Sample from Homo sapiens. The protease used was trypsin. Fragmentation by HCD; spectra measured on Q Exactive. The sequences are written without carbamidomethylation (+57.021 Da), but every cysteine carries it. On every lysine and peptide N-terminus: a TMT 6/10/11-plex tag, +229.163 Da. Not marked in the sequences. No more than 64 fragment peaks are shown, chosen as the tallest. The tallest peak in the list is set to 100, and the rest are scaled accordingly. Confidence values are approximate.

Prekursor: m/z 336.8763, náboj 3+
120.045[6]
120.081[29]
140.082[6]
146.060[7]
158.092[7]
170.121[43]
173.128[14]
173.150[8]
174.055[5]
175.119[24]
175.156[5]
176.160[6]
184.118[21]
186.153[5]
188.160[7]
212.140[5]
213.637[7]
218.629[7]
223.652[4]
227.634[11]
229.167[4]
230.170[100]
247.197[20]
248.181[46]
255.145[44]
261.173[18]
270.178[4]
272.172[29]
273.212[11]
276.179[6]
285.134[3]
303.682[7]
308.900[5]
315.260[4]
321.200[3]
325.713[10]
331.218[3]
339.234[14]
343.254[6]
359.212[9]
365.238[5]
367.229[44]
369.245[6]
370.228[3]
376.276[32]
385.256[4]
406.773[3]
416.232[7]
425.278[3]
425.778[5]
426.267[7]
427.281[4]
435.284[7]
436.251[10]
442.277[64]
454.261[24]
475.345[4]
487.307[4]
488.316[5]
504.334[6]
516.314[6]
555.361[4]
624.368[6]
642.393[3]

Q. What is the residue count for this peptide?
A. Length: 7 residues.

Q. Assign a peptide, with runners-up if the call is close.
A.
1) HSLGLPR (near certain, 99%)

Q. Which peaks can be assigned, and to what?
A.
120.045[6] ?
120.081[29] ?
140.082[6] ?
146.060[7] ?
158.092[7] y1-NH3+
170.121[43] ?
173.128[14] ?
173.150[8] ?
174.055[5] ?
175.119[24] y1+
175.156[5] ?
176.160[6] ?
184.118[21] b1++
186.153[5] ?
188.160[7] ?
212.140[5] ?
213.637[7] ?
218.629[7] b2-H2O++
223.652[4] ?
227.634[11] b2++
229.167[4] ?
230.170[100] whole tag
247.197[20] ?
248.181[46] ?
255.145[44] y2-NH3+
261.173[18] ?
270.178[4] ?
272.172[29] y2+
273.212[11] ?
276.179[6] ?
285.134[3] ?
303.682[7] b4-H2O++
308.900[5] ?
315.260[4] ?
321.200[3] ?
325.713[10] ?
331.218[3] ?
339.234[14] a1+
343.254[6] ?
359.212[9] ?
365.238[5] ?
367.229[44] b1+
369.245[6] ?
370.228[3] ?
376.276[32] ?
385.256[4] y3+
406.773[3] ?
416.232[7] ?
425.278[3] ?
425.778[5] ?
426.267[7] a2+
427.281[4] ?
435.284[7] ?
436.251[10] b2-H2O+
442.277[64] y4+
454.261[24] b2+
475.345[4] ?
487.307[4] ?
488.316[5] ?
504.334[6] ?
516.314[6] ?
555.361[4] y5+
624.368[6] b4+
642.393[3] y6+